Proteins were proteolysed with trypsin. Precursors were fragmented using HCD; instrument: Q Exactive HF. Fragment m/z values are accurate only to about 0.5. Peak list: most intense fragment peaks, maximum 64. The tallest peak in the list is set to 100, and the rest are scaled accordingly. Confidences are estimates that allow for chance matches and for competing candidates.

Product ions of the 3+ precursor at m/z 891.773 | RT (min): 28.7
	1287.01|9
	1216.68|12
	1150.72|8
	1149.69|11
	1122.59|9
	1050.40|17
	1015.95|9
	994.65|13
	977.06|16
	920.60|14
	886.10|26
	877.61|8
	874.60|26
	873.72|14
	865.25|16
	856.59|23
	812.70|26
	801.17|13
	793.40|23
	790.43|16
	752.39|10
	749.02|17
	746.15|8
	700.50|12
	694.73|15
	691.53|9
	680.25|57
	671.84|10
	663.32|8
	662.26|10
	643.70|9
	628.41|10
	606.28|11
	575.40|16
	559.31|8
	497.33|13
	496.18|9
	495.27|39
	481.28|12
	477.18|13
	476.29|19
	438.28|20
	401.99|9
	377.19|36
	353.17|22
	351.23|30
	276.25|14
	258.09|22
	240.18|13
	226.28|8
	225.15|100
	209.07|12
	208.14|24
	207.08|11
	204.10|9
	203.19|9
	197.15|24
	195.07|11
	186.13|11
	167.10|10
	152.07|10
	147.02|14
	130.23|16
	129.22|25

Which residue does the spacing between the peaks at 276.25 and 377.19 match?
Subtraction gives 100.94, which matches the residue mass of threonine (T) (101.05).

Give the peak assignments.
y1 147.02, a2 197.15, b2-H2O 207.08, b2 225.15, y2 276.25, b3 353.17, y3 377.19, y4 476.29, b5 481.28, y5 575.40, y7 790.43, b14²⁺ 812.70, b17-H2O²⁺ 977.06, b10 1122.59, y10 1149.69, y10 13C 1150.72

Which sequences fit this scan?
- SHQGAEQQQQQHHVFISQVVTEK - 99%

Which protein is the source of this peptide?
Protein transport protein Sec31A (SEC31A, O94979), residues 414 to 436.

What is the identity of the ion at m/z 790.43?
m/z 790.43: y7, the last 7 residues (SQVVTEK), charge 1+.